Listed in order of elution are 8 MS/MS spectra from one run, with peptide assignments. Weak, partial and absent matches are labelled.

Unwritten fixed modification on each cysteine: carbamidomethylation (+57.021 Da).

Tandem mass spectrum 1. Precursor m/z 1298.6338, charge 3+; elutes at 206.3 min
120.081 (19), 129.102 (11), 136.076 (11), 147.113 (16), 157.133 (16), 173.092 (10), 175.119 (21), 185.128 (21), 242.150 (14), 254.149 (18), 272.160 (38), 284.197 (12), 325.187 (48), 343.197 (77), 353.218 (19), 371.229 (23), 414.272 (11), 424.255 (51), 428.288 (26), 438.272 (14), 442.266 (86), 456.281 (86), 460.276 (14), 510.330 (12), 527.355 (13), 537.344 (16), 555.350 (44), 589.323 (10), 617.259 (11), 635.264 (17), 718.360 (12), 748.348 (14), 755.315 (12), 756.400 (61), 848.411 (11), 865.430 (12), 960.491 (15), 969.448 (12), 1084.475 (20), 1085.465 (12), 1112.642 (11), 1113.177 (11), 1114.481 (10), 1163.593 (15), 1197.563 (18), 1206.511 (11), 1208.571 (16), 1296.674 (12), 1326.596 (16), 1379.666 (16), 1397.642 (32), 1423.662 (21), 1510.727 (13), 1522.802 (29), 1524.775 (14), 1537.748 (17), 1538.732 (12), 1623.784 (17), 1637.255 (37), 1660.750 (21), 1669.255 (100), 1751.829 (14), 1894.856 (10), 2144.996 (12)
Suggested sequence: AISALVPQGGPVLCRDEM[+15.9949]EEWSASEANLFEEALEK via the M+2 peak (85%)
Backbone bonds with an ion: 13 of 34
Protein's organism: Homo sapiens
Measured neutral mass: 3892.880 Da (M+2 peak)
Fragment annotation:
120.081 19 Imm-F
129.102 11 y(1)-H2O
136.076 11 n/a
147.113 16 y(1)
157.133 16 a(2)
173.092 10 n/a
175.119 21 n/a
185.128 21 b(2)
242.150 14 n/a
254.149 18 b(3)-H2O
272.160 38 b(3)
284.197 12 int. ALV
325.187 48 b(4)-H2O
343.197 77 b(4)
353.218 19 n/a
371.229 23 y(3)-H2O
414.272 11 n/a
424.255 51 n/a
428.288 26 a(5)
438.272 14 b(5)-H2O
442.266 86 y(4)-H2O
456.281 86 b(5)
460.276 14 y(4)
510.330 12 n/a
527.355 13 a(6)
537.344 16 b(6)-H2O
555.350 44 b(6)
589.323 10 y(5)
617.259 11 n/a
635.264 17 n/a
718.360 12 y(6)
748.348 14 n/a
755.315 12 n/a
756.400 61 n/a
848.411 11 y(7)-NH3
865.430 12 y(7)
960.491 15 n/a
969.448 12 n/a
1084.475 20 n/a
1085.465 12 n/a
1112.642 11 n/a
1113.177 11 n/a
1114.481 10 n/a
1163.593 15 y(10)
1197.563 18 n/a
1206.511 11 n/a
1208.571 16 n/a
1296.674 12 n/a
1326.596 16 n/a
1379.666 16 y(12)
1397.642 32 n/a
1423.662 21 n/a
1510.727 13 n/a
1522.802 29 n/a
1524.775 14 n/a
1537.748 17 y(14)
1538.732 12 n/a
1623.784 17 n/a
1637.255 37 y(29)-CH4SO++
1660.750 21 y(29)-NH3++
1669.255 100 y(29)++
1751.829 14 n/a
1894.856 10 n/a
2144.996 12 n/a

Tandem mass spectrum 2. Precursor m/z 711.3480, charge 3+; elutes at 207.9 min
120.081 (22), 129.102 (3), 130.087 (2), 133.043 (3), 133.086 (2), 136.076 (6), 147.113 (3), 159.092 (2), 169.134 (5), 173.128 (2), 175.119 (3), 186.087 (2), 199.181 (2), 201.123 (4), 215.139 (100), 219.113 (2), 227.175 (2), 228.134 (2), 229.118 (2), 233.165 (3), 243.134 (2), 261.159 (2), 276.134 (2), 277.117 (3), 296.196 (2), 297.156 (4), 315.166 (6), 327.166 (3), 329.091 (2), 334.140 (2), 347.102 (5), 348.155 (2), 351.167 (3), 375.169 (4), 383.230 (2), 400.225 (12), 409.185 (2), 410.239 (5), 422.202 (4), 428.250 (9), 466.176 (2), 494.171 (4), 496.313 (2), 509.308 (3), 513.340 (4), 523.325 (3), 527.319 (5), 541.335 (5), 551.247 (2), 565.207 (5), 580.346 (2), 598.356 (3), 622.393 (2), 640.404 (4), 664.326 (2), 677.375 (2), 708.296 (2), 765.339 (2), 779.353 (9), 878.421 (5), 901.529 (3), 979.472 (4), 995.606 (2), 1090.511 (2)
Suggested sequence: YGINTTDIFQTVDLW[+31.9898]EGK (40%)
Measured neutral mass: 2131.022 Da
Fragment annotation:
120.081 22 Imm-F
129.102 3 y(1)-H2O
130.087 2 y(1)-NH3
133.043 3 n/a
133.086 2 n/a
136.076 6 Imm-Y
147.113 3 y(1)
159.092 2 Imm-W
169.134 5 n/a
173.128 2 n/a
175.119 3 n/a
186.087 2 n/a
199.181 2 n/a
201.123 4 n/a
215.139 100 n/a
219.113 2 n/a
227.175 2 n/a
228.134 2 n/a
229.118 2 n/a
233.165 3 n/a
243.134 2 n/a
261.159 2 n/a
276.134 2 n/a
277.117 3 n/a
296.196 2 n/a
297.156 4 n/a
315.166 6 y(3)-H2O
327.166 3 n/a
329.091 2 n/a
334.140 2 n/a
347.102 5 n/a
348.155 2 n/a
351.167 3 n/a
375.169 4 n/a
383.230 2 n/a
400.225 12 n/a
409.185 2 n/a
410.239 5 n/a
422.202 4 n/a
428.250 9 n/a
466.176 2 n/a
494.171 4 n/a
496.313 2 n/a
509.308 3 n/a
513.340 4 n/a
523.325 3 n/a
527.319 5 n/a
541.335 5 n/a
551.247 2 y(4)
565.207 5 n/a
580.346 2 n/a
598.356 3 n/a
622.393 2 n/a
640.404 4 n/a
664.326 2 y(5)
677.375 2 n/a
708.296 2 n/a
765.339 2 b(7)
779.353 9 y(6)
878.421 5 b(8)
901.529 3 n/a
979.472 4 y(8)
995.606 2 n/a
1090.511 2 y(9)-NH3

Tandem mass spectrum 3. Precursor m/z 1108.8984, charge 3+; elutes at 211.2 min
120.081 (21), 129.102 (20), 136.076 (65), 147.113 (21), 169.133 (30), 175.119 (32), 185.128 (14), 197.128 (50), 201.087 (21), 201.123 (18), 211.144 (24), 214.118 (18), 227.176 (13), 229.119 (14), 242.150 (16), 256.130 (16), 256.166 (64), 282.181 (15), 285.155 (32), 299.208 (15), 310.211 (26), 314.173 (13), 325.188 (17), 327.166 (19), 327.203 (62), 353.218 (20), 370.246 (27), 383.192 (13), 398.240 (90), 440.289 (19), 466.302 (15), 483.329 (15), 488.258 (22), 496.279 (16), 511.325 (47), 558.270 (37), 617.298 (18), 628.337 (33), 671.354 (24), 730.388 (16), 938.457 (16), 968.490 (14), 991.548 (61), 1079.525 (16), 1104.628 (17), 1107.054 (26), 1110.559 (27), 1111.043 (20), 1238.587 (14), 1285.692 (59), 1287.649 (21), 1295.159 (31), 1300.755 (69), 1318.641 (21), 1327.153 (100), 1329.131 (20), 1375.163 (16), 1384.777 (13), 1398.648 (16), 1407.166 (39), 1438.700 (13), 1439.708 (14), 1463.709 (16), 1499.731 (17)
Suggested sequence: AALAALCPGDLIQAINGESTELM[+15.9949]THLEAQNR via the M+1 peak (90%)
Backbone bonds with an ion: 12 of 30
Protein's organism: Homo sapiens
Measured neutral mass: 3323.673 Da (M+1 peak)
Fragment annotation:
120.081 21 n/a
129.102 20 n/a
136.076 65 n/a
147.113 21 n/a
169.133 30 n/a
175.119 32 y(1)
185.128 14 n/a
197.128 50 n/a
201.087 21 n/a
201.123 18 n/a
211.144 24 n/a
214.118 18 n/a
227.176 13 n/a
229.119 14 n/a
242.150 16 n/a
256.130 16 n/a
256.166 64 b(3)
282.181 15 n/a
285.155 32 int. ING
299.208 15 a(4)
310.211 26 n/a
314.173 13 int. LEA
325.188 17 n/a
327.166 19 n/a
327.203 62 b(4)
353.218 20 n/a
370.246 27 a(5)
383.192 13 int. PGDL
398.240 90 b(5)
440.289 19 n/a
466.302 15 n/a
483.329 15 a(6)
488.258 22 y(4)
496.279 16 int. PGDLI
511.325 47 b(6)
558.270 37 y(9)++
617.298 18 y(5)
628.337 33 n/a
671.354 24 b(7)
730.388 16 y(6)
938.457 16 n/a
968.490 14 y(8)
991.548 61 n/a
1079.525 16 y(19)++
1104.628 17 n/a
1107.054 26 n/a
1110.559 27 n/a
1111.043 20 n/a
1238.587 14 n/a
1285.692 59 n/a
1287.649 21 n/a
1295.159 31 y(24)-CH4SO++
1300.755 69 n/a
1318.641 21 y(24)-NH3++
1327.153 100 y(24)++
1329.131 20 n/a
1375.163 16 y(25)-CH4SO++
1384.777 13 n/a
1398.648 16 y(25)-NH3++
1407.166 39 y(25)++
1438.700 13 n/a
1439.708 14 n/a
1463.709 16 y(26)++
1499.731 17 n/a

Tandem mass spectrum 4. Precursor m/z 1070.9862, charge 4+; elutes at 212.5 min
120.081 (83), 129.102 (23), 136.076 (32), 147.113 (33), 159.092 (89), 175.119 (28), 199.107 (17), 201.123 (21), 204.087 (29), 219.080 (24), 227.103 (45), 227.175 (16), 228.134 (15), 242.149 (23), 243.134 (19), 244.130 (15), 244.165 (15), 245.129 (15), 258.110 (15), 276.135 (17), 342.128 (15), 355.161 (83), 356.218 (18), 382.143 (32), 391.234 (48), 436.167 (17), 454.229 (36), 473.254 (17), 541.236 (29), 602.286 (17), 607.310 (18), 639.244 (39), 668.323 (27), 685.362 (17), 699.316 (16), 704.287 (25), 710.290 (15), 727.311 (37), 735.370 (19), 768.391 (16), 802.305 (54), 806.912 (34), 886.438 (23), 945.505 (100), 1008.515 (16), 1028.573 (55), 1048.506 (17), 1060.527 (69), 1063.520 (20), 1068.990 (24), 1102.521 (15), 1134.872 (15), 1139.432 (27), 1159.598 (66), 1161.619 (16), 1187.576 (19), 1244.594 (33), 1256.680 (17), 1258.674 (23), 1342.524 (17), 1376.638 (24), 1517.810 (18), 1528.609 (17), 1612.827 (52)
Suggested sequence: M[+15.9949]AYQEYPNSQNWPEDTNFCFQPEQVVDPIQTDPFK via the M+2 peak (65%); M[+15.9949]AYQEYPNSQNWPEDTN[+0.9840]FCFQPEQVVDPIQTDPFK via the M+1 peak (15%)
The 1 Da shift has two readings: isotope or deamidation.
Protein's organism: Homo sapiens
Measured neutral mass: 4279.916 Da (M+2 peak)
Fragment annotation, taking the likeliest candidate:
120.081 83 Imm-F
129.102 23 y(1)-H2O
136.076 32 Imm-Y
147.113 33 y(1)
159.092 89 Imm-W
175.119 28 n/a
199.107 17 int. PE-CO
201.123 21 n/a
204.087 29 n/a
219.080 24 b(2)
227.103 45 int. PE
227.175 16 n/a
228.134 15 int. QV
242.149 23 int. IQ
243.134 19 n/a
244.130 15 n/a
244.165 15 n/a
245.129 15 int. PF
258.110 15 int. QE
276.135 17 int. FQ
342.128 15 int. PED
355.161 83 int. QPE
356.218 18 n/a
382.143 32 b(3)
391.234 48 y(3)
436.167 17 int. CFQ
454.229 36 int. PEQV
473.254 17 y(8)++
541.236 29 int. PNSQN
602.286 17 n/a
607.310 18 y(5)
639.244 39 b(5)
668.323 27 int. PEQVVD
685.362 17 y(12)-NH3++
699.316 16 n/a
704.287 25 int. PEDTNF
710.290 15 n/a
727.311 37 n/a
735.370 19 y(6)
768.391 16 n/a
802.305 54 b(6)
806.912 34 y(14)++
886.438 23 n/a
945.505 100 y(8)
1008.515 16 n/a
1028.573 55 n/a
1048.506 17 n/a
1060.527 69 y(9)
1063.520 20 n/a
1068.990 24 n/a
1102.521 15 n/a
1134.872 15 n/a
1139.432 27 n/a
1159.598 66 y(10)
1161.619 16 n/a
1187.576 19 n/a
1244.594 33 n/a
1256.680 17 n/a
1258.674 23 y(11)
1342.524 17 b(11)
1376.638 24 n/a
1517.810 18 n/a
1528.609 17 b(12)
1612.827 52 y(14)

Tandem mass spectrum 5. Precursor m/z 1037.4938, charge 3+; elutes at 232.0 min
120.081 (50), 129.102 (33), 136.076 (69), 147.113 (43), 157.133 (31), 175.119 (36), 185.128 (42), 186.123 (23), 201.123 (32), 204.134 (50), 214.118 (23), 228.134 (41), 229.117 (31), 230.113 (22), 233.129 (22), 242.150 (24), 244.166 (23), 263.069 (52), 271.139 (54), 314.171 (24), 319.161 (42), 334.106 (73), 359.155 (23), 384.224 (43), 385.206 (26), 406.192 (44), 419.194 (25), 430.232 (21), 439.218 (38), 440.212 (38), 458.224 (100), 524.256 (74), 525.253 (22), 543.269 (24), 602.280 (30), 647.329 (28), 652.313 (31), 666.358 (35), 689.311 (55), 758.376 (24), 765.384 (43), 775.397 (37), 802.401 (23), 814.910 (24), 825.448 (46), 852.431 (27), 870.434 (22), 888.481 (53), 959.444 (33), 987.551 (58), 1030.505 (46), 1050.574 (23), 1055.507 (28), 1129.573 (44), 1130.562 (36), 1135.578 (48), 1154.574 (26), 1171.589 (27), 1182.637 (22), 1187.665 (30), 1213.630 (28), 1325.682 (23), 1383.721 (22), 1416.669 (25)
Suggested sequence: VQQEGQTVM[+15.9949]LGN[+0.9840]SEFDSLVDLISYYEK via the M+1 peak (50%); VQQEGQTVM[+15.9949]LGNSEFDSLVDLISYYEK via the M+2 peak (40%)
The 1 Da shift has two readings: isotope or deamidation.
Protein's organism: Homo sapiens
Measured neutral mass: 3109.460 Da (M+1 peak)
Fragment annotation, taking the likeliest candidate:
120.081 50 Imm-F
129.102 33 y(1)-H2O
136.076 69 Imm-Y
147.113 43 y(1)
157.133 31 n/a
175.119 36 n/a
185.128 42 n/a
186.123 23 n/a
201.123 32 n/a
204.134 50 n/a
214.118 23 n/a
228.134 41 b(2)
229.117 31 n/a
230.113 22 n/a
233.129 22 n/a
242.150 24 n/a
244.166 23 n/a
263.069 52 n/a
271.139 54 n/a
314.171 24 n/a
319.161 42 n/a
334.106 73 n/a
359.155 23 n/a
384.224 43 n/a
385.206 26 n/a
406.192 44 n/a
419.194 25 n/a
430.232 21 n/a
439.218 38 y(3)
440.212 38 n/a
458.224 100 n/a
524.256 74 b(5)-H2O
525.253 22 n/a
543.269 24 n/a
602.280 30 y(4)
647.329 28 n/a
652.313 31 b(6)-H2O
666.358 35 n/a
689.311 55 y(5)
758.376 24 n/a
765.384 43 n/a
775.397 37 n/a
802.401 23 y(6)
814.910 24 n/a
825.448 46 n/a
852.431 27 b(8)-H2O
870.434 22 b(8)
888.481 53 n/a
959.444 33 n/a
987.551 58 n/a
1030.505 46 y(8)
1050.574 23 n/a
1055.507 28 n/a
1129.573 44 y(9)
1130.562 36 b(10)
1135.578 48 n/a
1154.574 26 n/a
1171.589 27 n/a
1182.637 22 n/a
1187.665 30 n/a
1213.630 28 n/a
1325.682 23 n/a
1383.721 22 n/a
1416.669 25 n/a

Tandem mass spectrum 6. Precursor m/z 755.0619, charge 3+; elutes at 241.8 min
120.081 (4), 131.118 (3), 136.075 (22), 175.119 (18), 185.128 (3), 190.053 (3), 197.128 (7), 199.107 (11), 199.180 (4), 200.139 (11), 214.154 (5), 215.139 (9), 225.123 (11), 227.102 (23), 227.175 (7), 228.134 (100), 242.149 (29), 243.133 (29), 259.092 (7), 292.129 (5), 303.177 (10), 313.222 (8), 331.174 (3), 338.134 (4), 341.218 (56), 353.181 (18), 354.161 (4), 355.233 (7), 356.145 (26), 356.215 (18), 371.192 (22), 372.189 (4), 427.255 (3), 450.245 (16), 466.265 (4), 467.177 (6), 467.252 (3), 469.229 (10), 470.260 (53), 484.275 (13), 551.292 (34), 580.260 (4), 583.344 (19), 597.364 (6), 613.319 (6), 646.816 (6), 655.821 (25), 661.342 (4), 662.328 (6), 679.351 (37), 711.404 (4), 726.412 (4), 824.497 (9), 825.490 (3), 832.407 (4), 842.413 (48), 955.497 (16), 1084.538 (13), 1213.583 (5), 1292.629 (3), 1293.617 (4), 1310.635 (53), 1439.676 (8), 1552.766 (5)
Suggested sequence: [+43.0058]-ALLELQLEPEELYQTFQR (90%)
Backbone bonds with an ion: 16 of 17
Protein's organism: Homo sapiens
Measured neutral mass: 2262.164 Da
Fragment annotation:
120.081 4 Imm-F
131.118 3 n/a
136.075 22 Imm-Y
175.119 18 y(1)
185.128 3 n/a
190.053 3 n/a
197.128 7 n/a
199.107 11 int. EP-CO
199.180 4 int. LL-CO
200.139 11 a(2)
214.154 5 int. LQ-CO
215.139 9 int. LE-CO
225.123 11 int. LE-H2O
227.102 23 int. EP
227.175 7 int. LL
228.134 100 b(2)
242.149 29 int. LQ
243.133 29 int. LE
259.092 7 int. EE
292.129 5 int. YQ
303.177 10 y(2)
313.222 8 a(3)
331.174 3 y(5)-H2O++
338.134 4 int. EPE-H2O
341.218 56 b(3)
353.181 18 int. ELQ-H2O
354.161 4 n/a
355.233 7 int. LQL
356.145 26 int. EPE
356.215 18 int. LLE
371.192 22 int. ELQ
372.189 4 n/a
427.255 3 n/a
450.245 16 y(3)
466.265 4 n/a
467.177 6 n/a
467.252 3 n/a
469.229 10 int. LEPE
470.260 53 b(4)
484.275 13 int. LELQ
551.292 34 y(4)
580.260 4 n/a
583.344 19 b(5)
597.364 6 n/a
613.319 6 n/a
646.816 6 y(10)-H2O++
655.821 25 y(10)++
661.342 4 y(5)-H2O
662.328 6 y(5)-NH3
679.351 37 y(5)
711.404 4 b(6)
726.412 4 n/a
824.497 9 n/a
825.490 3 n/a
832.407 4 y(13)-NH3++
842.413 48 y(6)
955.497 16 y(7)
1084.538 13 y(8)
1213.583 5 y(9)
1292.629 3 y(10)-H2O
1293.617 4 y(10)-NH3
1310.635 53 y(10)
1439.676 8 y(11)
1552.766 5 y(12)

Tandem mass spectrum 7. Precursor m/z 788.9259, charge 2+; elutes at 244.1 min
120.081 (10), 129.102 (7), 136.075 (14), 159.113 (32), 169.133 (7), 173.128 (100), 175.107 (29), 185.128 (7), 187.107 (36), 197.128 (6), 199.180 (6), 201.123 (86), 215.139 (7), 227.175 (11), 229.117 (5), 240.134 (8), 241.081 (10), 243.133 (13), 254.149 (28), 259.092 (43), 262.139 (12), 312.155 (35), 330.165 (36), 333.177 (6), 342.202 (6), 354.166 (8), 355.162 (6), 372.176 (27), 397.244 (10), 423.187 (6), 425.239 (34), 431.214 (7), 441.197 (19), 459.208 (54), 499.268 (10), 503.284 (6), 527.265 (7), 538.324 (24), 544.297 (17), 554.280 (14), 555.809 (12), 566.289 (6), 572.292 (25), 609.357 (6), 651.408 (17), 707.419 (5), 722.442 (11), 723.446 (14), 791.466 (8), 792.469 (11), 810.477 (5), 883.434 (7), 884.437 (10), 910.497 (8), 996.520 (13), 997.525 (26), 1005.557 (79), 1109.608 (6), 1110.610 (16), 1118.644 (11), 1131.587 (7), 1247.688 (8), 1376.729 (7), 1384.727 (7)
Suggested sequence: not identified
Measured neutral mass: 1575.837 Da

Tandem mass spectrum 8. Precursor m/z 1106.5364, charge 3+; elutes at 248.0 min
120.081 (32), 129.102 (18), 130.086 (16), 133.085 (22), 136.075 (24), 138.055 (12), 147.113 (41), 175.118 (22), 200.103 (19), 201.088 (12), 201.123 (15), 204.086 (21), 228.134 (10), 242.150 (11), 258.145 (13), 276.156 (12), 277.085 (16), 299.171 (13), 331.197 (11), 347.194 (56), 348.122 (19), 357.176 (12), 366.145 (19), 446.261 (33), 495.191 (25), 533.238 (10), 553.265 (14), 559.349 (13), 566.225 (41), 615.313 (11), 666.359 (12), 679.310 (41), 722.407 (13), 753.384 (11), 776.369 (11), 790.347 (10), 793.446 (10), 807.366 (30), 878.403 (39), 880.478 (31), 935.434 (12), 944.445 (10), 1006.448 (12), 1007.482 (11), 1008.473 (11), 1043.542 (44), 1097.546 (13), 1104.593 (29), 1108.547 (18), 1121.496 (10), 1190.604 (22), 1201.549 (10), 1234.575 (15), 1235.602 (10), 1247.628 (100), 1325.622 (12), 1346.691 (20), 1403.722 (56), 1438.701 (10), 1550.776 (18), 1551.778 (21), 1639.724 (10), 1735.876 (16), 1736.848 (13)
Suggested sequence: AFMEALQ[+0.9840]AGADISMIGQFGVSFYSAYLVAEK via the M+2 peak (35%); AFMEALQAGADISMIGQFGVSFYSAYLVAEK via the M+3 peak (30%); AFMEALQAGADISMIGQ[+0.9840]FGVSFYSAYLVAEK via the M+2 peak (25%)
The 1 Da shift has two readings: isotope or deamidation.
Protein's organism: Homo sapiens
Measured neutral mass: 3316.587 Da (M+2 peak)
Fragment annotation, taking the likeliest candidate:
120.081 32 Imm-F
129.102 18 y(1)-H2O
130.086 16 y(1)-NH3
133.085 22 n/a
136.075 24 Imm-Y
138.055 12 n/a
147.113 41 y(1)
175.118 22 n/a
200.103 19 int. AGA
201.088 12 n/a
201.123 15 n/a
204.086 21 n/a
228.134 10 n/a
242.150 11 n/a
258.145 13 y(2)-H2O
276.156 12 y(2)
277.085 16 n/a
299.171 13 int. IGQ
331.197 11 n/a
347.194 56 y(3)
348.122 19 n/a
357.176 12 int. GADI
366.145 19 n/a
446.261 33 y(4)
495.191 25 n/a
533.238 10 n/a
553.265 14 n/a
559.349 13 y(5)
566.225 41 n/a
615.313 11 n/a
666.359 12 n/a
679.310 41 n/a
722.407 13 y(6)
753.384 11 n/a
776.369 11 n/a
790.347 10 n/a
793.446 10 y(7)
807.366 30 n/a
878.403 39 n/a
880.478 31 y(8)
935.434 12 n/a
944.445 10 n/a
1006.448 12 n/a
1007.482 11 n/a
1008.473 11 n/a
1043.542 44 y(9)
1097.546 13 n/a
1104.593 29 n/a
1108.547 18 n/a
1121.496 10 n/a
1190.604 22 y(10)
1201.549 10 b(12)-H2O
1234.575 15 n/a
1235.602 10 n/a
1247.628 100 n/a
1325.622 12 n/a
1346.691 20 n/a
1403.722 56 n/a
1438.701 10 n/a
1550.776 18 n/a
1551.778 21 n/a
1639.724 10 n/a
1735.876 16 n/a
1736.848 13 n/a

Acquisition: Origin (species): Homo sapiens. The study asks how cancer cells acquire resistance to PROTAC protein degraders. Total proteomes of degrader-resistant cancer cell lines, such as MZ1-resistant SUM159 cells, were compared with parental cells to identify resistance mechanisms, which pointed to the drug efflux pump MDR1. Sample conditions: strain: SUM159; material: cancer cells; resistance: MZ1-resistant; extract: total proteome. Cleaved with trypsin. The method of fragmentation was HCD.